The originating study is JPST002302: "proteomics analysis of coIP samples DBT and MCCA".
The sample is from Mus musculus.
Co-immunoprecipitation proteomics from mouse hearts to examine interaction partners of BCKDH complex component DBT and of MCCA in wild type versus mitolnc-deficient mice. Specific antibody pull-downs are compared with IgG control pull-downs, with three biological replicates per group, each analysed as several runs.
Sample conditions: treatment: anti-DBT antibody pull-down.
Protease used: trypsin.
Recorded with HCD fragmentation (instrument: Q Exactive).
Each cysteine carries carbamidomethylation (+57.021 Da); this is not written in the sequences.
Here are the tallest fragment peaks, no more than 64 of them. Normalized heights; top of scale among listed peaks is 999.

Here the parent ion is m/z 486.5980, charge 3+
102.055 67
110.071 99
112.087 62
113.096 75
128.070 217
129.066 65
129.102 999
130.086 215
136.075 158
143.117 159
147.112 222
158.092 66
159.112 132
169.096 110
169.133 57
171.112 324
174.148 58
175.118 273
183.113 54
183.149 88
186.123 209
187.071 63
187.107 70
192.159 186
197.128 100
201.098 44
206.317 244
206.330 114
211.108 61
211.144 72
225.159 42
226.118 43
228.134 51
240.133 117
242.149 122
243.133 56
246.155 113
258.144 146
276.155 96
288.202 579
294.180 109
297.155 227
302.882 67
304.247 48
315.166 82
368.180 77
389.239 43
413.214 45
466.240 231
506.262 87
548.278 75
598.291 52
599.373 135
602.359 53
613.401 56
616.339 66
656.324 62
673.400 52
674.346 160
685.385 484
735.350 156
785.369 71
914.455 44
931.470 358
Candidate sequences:
  IGAVSVPVHNAHEK, probability 99%
Monoisotopic mass: 1456.7787 Da; Bond coverage: 8 of 13; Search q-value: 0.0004; Source protein: von Willebrand factor A domain-containing protein 8 (Vwa8, Q8CC88); Taxon: Mus musculus; Neutral mass: 1456.772 Da; Residues whose order the peaks leave open: I1-G2, V4-V6, P7-V8, N10-A11
Peak annotations: 102.06 (immonium E); 110.07 (immonium H); 129.10 (y1-H2O); 130.09 (y1-NH3); 143.12 (a2); 147.11 (y1); 171.11 (b2); 228.13 (int(GAV)); 242.15 (b3); 258.14 (y2-H2O); 276.16 (y2); 315.17 (int(GAVS)); 368.18 (y6²⁺); 413.21 (y3); 466.24 (y8²⁺); 598.29 (y5); 656.32 (int(PVHNAH)); 735.35 (y6); 931.47 (y8)